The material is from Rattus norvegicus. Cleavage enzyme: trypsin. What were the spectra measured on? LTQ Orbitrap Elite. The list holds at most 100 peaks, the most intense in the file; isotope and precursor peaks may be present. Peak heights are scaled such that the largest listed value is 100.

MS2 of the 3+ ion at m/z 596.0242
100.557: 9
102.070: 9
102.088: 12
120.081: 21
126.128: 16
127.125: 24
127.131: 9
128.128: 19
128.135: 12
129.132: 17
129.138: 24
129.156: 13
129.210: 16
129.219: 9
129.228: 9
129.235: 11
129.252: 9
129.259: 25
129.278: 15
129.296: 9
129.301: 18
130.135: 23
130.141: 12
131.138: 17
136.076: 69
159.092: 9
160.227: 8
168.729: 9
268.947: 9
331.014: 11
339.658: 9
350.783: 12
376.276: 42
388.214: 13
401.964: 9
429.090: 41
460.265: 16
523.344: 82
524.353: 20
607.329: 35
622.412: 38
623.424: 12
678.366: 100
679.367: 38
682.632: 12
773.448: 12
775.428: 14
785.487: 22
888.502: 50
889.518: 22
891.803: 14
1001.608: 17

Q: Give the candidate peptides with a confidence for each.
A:
  [TMT6plex]-ETFAPILYVFK[TMT6plex] (prob. 0.99)

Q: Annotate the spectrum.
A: 120.081 immonium F; 126.128 reporter; 127.125 reporter; 127.131 reporter; 128.128 reporter; 128.135 reporter; 129.132 reporter; 129.138 reporter; 130.135 reporter; 130.141 reporter; 131.138 reporter; 136.076 immonium Y; 376.276 y1+; 460.265 b2+; 523.344 y2+; 524.353 y2+ isotope; 607.329 b3+; 622.412 y3+; 678.366 b4+; 679.367 b4+ isotope; 888.502 b6+

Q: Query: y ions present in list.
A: y1, y2 and y3.